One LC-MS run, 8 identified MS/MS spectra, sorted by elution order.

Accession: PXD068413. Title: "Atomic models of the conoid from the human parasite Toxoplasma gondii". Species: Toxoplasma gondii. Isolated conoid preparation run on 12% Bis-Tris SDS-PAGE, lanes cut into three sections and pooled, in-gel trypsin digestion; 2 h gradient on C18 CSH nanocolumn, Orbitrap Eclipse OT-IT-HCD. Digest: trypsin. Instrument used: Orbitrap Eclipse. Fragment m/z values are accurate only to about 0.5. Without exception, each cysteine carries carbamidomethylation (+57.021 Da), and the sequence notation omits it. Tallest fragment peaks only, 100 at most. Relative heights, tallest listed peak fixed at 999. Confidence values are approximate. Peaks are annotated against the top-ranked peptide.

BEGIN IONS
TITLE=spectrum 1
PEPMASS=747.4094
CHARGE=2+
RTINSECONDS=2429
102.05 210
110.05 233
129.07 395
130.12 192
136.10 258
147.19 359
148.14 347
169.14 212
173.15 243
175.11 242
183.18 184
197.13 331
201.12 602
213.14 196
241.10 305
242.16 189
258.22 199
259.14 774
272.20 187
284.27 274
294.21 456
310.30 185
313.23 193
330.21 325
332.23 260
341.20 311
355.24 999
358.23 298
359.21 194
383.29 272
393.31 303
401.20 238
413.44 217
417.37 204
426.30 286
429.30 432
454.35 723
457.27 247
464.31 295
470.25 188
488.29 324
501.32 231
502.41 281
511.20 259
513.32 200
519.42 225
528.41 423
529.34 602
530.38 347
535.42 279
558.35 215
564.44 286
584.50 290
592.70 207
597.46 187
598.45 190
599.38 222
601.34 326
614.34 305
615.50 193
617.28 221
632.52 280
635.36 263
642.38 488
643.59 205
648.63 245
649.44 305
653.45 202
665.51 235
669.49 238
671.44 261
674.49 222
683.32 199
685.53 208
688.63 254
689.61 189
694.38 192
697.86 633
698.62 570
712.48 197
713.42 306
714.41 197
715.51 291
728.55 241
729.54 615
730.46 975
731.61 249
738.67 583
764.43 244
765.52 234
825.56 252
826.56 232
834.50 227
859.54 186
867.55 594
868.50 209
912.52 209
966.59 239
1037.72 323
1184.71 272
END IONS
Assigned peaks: 147.19: y1; 730.46: y6; 867.55: y7; 966.59: y8; 1037.72: y9; 519.42: y9^2+; 1184.71: y10; 649.44: y11^2+; 697.86: y12^2+; 197.13: b2; 310.30: b3; 457.27: b4; 528.41: b5; 764.43: b7; 258.22: y2-NH3; 712.48: y6-H2O; 169.14: a2; 738.67: precursor-H2O^2+; 110.05: imm H; 731.61: y6 M+1; 868.50: y7 M+1
Possible peptides:
  VPLFAVHPETQQK (0.98)
Modified residues: none | Error: +0.3 ppm | Cleavages seen: 8 of 12 | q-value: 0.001 | Protein's organism: Toxoplasma gondii | Residues whose order the peaks leave open: P8-Q12

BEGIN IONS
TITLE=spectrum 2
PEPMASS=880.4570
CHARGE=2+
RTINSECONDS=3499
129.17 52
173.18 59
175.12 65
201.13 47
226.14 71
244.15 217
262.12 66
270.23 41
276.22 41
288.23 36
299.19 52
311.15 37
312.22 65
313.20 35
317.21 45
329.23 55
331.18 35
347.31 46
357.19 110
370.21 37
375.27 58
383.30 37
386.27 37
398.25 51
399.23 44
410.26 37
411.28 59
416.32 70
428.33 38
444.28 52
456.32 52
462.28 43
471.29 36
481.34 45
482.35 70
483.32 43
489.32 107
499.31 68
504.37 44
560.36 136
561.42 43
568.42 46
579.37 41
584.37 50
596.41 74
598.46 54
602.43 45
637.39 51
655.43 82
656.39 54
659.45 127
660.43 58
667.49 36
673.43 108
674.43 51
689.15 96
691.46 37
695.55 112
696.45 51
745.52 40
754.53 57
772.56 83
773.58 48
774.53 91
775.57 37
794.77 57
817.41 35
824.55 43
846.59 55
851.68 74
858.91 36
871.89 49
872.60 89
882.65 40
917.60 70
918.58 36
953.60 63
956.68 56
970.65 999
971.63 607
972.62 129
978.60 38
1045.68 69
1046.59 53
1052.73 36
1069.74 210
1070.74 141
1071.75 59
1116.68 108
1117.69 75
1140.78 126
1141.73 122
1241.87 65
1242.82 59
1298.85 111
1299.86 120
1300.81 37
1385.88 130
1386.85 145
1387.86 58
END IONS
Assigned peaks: 276.22: y2; 489.32: y4; 560.36: y5; 659.45: y6; 774.53: y7; 970.65: y9; 1069.74: y10; 1140.78: y11; 1241.87: y12; 1298.85: y13; 1385.88: y14; 175.12: b2; 462.28: b5; 691.46: b8; 953.60: y9-NH3; 1052.73: y10-NH3; 244.15: b3-H2O; 357.19: b4-H2O; 444.28: b5-H2O; 602.43: b7-H2O; 673.43: b8-H2O; 772.56: b9-H2O; 347.31: a4; 561.42: y5 M+1; 660.43: y6 M+1; 773.58: b9-H2O M+1; 775.57: y7 M+1; 971.63: y9 M+1; 1070.74: y10 M+1; 1242.82: y12 M+1
Possible peptides:
  SSSISGTAVPVDVANVEK (0.99)
Modified residues: none | Error: -0.3 ppm | Cleavages seen: 12 of 17 | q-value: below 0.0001 | Protein's organism: Toxoplasma gondii | Residues whose order the peaks leave open: S3-I4, P10-V11, N15-V16, E17-K18

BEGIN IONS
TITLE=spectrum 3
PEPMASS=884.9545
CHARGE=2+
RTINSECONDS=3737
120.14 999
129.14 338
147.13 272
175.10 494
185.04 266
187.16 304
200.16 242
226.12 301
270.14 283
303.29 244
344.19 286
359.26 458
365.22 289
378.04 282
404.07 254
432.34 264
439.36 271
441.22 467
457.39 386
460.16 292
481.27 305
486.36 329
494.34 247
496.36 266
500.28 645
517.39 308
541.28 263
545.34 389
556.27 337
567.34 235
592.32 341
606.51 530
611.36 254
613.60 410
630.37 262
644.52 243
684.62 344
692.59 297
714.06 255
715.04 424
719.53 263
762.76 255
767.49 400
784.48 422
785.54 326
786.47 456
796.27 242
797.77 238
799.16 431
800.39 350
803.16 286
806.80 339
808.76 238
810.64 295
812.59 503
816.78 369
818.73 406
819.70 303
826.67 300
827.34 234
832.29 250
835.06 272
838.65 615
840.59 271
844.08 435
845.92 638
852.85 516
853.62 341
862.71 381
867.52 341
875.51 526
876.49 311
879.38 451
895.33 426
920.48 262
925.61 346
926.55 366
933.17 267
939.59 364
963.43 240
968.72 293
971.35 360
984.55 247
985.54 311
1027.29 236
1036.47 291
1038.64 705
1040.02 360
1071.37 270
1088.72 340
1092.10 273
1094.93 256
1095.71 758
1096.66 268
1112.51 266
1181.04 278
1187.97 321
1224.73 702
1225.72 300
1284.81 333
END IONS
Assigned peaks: 175.10: y1; 500.28: y5; 1038.64: y11; 1095.71: y12; 1224.73: y13; 432.34: b5; 545.34: b6; 984.55: b11; 867.52: b10-H2O or y9-NH3; 1096.66: y12 M+1; 1225.72: y13 M+1
Possible peptides:
  GGGM(ox)LLEGPGVATLGPGNR (0.99)
Modified residues: oxidation on M4 | Error: +0.4 ppm | Cleavages seen: 7 of 18 | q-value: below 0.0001 | Protein's organism: Toxoplasma gondii | Residues whose order the peaks leave open: G1-L5, P9-V11, A12-L14, G15-N18

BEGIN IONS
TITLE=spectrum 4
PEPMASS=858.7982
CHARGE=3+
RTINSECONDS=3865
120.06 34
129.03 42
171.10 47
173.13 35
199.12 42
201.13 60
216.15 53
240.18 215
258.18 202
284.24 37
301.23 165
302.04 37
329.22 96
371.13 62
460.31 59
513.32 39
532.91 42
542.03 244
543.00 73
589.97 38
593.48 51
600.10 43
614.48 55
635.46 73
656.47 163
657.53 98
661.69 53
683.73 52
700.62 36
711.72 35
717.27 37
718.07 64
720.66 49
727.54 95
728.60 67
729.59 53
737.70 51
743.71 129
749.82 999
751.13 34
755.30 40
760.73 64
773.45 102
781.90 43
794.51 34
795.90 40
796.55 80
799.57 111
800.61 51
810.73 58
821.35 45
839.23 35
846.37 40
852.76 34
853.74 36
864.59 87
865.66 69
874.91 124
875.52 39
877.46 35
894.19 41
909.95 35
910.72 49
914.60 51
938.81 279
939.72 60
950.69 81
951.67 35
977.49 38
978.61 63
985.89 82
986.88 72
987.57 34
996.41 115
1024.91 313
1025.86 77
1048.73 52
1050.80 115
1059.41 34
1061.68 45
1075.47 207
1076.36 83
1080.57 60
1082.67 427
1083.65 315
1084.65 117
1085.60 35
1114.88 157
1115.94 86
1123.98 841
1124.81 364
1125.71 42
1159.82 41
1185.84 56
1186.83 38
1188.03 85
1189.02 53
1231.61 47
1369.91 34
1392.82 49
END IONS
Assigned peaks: 460.31: y4; 656.47: y6; 727.54: y7; 864.59: y8; 1048.73: y10; 1185.84: y11; 1369.91: y13; 874.91: y17^2+; 938.81: y19^2+; 996.41: y20^2+; 1024.91: y21^2+; 1075.47: y22^2+; 1123.98: y23^2+; 749.82: y23^3+; 773.45: y24^3+; 1188.03: y25^2+; 201.13: b2; 258.18: b3; 329.22: b4; 799.57: b18^2+; 240.18: b3-H2O; 173.13: a2; 301.23: a4; 743.71: b24^3+ or y23-H2O^3+; 1114.88: b24^2+ or y23-H2O^2+; 1186.83: y11 M+1
Possible peptides:
  LSGAPTGDGAGALHALHALHAPVLAEK (0.99)
Modified residues: none | Error: +0.5 ppm | Cleavages seen: 16 of 26 | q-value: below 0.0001 | Protein's organism: Toxoplasma gondii | Residues whose order the peaks leave open: L1-S2, G9-A10, G11-H14, A15-L16, P22-V23, L24-K27

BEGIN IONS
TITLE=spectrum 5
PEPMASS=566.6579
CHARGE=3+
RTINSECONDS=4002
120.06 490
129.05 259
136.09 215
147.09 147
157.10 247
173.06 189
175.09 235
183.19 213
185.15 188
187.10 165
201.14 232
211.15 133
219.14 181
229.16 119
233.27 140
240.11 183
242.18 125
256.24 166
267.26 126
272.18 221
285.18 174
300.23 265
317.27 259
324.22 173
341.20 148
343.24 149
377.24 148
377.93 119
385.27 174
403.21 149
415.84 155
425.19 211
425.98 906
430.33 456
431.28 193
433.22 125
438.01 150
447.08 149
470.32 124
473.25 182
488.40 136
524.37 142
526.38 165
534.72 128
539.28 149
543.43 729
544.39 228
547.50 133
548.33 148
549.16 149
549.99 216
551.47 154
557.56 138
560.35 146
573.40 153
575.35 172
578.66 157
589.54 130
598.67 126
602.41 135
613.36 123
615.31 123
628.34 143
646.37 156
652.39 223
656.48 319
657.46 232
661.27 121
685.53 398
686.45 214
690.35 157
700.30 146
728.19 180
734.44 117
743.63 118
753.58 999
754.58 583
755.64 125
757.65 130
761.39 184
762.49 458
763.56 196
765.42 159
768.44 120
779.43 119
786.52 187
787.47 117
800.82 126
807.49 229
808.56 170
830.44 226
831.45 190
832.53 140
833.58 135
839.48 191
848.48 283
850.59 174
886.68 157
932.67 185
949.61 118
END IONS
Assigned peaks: 175.09: y1; 317.27: y3; 430.33: y4; 543.43: y5; 656.48: y6; 753.58: y7; 850.59: y8; 425.98: y8^2+; 685.53: y13^2+; 575.35: b5; 646.37: b6; 761.39: b7; 848.48: b8; 473.25: b9^2+; 762.49: b15^2+; 229.16: y2-NH3; 300.23: y3-NH3; 183.19: b2-NH3; 120.06: imm F; 544.39: y5 M+1; 754.58: y7 M+1
Possible peptides:
  AKEVFADSPPIILAAR (0.99)
Modified residues: none | Error: +0.4 ppm | Cleavages seen: 11 of 15 | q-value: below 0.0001 | Protein's organism: Toxoplasma gondii | Residues whose order the peaks leave open: A1-E3, V4-F5

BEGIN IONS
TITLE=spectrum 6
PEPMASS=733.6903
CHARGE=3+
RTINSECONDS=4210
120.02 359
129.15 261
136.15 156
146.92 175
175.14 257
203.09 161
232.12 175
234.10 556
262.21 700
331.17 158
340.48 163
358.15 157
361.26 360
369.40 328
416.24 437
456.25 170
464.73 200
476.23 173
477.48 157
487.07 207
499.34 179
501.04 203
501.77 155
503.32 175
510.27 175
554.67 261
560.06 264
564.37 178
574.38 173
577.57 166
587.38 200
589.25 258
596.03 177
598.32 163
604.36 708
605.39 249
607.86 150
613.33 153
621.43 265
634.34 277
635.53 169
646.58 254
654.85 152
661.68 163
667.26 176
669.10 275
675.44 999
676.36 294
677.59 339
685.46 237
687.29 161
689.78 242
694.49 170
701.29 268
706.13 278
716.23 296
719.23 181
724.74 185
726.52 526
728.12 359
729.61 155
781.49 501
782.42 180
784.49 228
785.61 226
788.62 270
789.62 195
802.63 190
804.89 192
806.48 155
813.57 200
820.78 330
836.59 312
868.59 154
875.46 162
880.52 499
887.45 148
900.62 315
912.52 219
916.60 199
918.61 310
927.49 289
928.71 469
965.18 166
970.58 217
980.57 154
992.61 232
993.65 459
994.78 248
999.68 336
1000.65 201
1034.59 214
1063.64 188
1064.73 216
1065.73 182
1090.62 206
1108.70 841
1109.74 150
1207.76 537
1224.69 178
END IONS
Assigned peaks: 175.14: y1; 232.12: y2; 416.24: y4; 503.32: y5; 604.36: y6; 675.44: y7; 788.62: y8; 992.61: y10; 1063.64: y11; 1207.76: b14; 587.38: y6-NH3; 203.09: a2; 728.12: precursor-H2O^3+; 605.39: y6 M+1; 676.36: y7 M+1
Possible peptides:
  TEGGSSGSSVSTVAGM(ox)IATSAIGR (0.90)
Modified residues: oxidation on M16 | Error: +0.3 ppm | Cleavages seen: 9 of 23 | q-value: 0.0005 | Protein's organism: Toxoplasma gondii | Residues whose order the peaks leave open: T1-V13, G15-M16, A21-I22

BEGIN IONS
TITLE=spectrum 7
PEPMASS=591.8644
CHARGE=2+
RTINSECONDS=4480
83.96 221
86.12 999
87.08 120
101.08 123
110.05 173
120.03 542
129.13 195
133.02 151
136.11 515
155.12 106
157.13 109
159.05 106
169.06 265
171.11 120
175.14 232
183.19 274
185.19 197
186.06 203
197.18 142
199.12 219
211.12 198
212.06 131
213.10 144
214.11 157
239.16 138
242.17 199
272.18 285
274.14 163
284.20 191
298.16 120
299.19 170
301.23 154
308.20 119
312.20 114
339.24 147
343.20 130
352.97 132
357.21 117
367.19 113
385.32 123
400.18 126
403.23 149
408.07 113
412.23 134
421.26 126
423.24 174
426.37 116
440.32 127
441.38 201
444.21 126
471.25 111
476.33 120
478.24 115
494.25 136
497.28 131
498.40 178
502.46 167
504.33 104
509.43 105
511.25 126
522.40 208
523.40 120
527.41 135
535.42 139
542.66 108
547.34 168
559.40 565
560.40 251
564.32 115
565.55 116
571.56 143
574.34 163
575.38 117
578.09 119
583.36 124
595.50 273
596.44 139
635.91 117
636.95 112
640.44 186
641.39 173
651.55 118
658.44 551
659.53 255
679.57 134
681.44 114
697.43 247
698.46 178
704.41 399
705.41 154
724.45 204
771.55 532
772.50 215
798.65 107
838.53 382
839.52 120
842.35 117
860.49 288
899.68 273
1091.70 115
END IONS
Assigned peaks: 175.14: y1; 274.14: y2; 403.23: y3; 502.46: y4; 559.40: y5; 658.44: y6; 771.55: y7; 899.68: y8; 535.42: y10^2+; 171.11: b2; 284.20: b3; 412.23: b4; 681.44: b7; 157.13: y1-H2O; 385.32: y3-H2O; 640.44: y6-H2O; 560.40: y5 M+1; 659.53: y6 M+1; 772.50: y7 M+1
Possible peptides:
  LGLQLVGVEVR (0.99)
Modified residues: none | Error: +0.9 ppm | Cleavages seen: 10 of 10 | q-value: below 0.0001 | Protein's organism: Toxoplasma gondii | Residues whose order the peaks leave open: none

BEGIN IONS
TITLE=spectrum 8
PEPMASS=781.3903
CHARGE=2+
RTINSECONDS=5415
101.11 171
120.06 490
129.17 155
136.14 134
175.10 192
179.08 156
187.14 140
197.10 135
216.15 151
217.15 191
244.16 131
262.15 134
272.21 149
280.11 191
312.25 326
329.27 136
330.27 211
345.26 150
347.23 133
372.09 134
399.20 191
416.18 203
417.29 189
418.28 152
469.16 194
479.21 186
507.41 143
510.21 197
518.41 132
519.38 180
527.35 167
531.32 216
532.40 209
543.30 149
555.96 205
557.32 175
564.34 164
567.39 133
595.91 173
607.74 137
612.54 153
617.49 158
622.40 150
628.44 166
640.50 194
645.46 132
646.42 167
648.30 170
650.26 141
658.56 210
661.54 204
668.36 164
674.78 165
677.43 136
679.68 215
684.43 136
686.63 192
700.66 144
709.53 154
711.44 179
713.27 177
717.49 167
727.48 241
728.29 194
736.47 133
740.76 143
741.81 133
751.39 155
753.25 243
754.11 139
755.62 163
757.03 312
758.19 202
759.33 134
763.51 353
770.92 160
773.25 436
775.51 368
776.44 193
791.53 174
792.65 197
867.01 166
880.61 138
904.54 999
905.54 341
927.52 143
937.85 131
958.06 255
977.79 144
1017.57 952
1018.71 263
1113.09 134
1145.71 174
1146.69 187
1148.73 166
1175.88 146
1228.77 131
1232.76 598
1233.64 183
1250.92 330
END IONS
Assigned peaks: 175.10: y1; 531.32: y5; 646.42: y6; 775.51: y7; 904.54: y8; 1017.57: y9; 1145.71: y10; 1232.76: y11; 217.15: b2; 330.27: b3; 417.29: b4; 658.56: b6; 628.44: y6-H2O; 312.25: b3-H2O; 399.20: b4-H2O; 527.35: b5-H2O; 640.50: b6-H2O; 776.44: y7 M+1; 905.54: y8 M+1; 1018.71: y9 M+1; 1233.64: y11 M+1
Possible peptides:
  DTLSQLEEDLTAAR (0.99)
Modified residues: none | Error: +1.9 ppm | Cleavages seen: 9 of 13 | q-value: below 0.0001 | Protein's organism: Toxoplasma gondii | Residues whose order the peaks leave open: D1-T2, L10-A13